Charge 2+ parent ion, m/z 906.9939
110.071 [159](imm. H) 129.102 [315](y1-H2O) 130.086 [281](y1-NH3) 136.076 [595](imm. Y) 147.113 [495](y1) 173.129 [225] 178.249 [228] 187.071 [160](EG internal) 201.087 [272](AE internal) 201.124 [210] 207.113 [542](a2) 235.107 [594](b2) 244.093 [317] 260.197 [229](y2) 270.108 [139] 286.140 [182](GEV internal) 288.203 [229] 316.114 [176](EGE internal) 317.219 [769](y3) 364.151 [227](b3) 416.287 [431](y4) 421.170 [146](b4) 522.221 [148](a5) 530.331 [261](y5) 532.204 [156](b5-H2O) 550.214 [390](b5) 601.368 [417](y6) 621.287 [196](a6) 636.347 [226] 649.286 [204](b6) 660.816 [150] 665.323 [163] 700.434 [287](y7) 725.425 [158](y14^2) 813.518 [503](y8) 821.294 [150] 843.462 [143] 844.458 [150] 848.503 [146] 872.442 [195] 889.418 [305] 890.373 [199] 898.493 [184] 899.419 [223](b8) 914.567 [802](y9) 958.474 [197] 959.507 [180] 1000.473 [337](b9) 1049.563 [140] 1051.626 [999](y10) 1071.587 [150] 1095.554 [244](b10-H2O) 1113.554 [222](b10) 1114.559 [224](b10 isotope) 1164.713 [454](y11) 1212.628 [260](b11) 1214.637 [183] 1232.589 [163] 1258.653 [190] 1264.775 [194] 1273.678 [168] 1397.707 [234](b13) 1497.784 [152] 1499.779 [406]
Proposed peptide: YAEGEVLHTLVANVGLK (near certain, 99%)
Elemental formula: C82H133N21O25; Monoisotopic mass: 1811.9781 Da; Precursor error: -2.7 ppm; Matched intensity: 69%; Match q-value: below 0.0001; Order not shown by the fragments: Y1-A2

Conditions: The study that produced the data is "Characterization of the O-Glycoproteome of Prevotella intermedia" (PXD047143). The specimen is from Prevotella intermedia ATCC 25611 = DSM 20706. Sample conditions: strain: ATCC 25611. Protease used: trypsin. Instrument of acquisition: Orbitrap Fusion Lumos.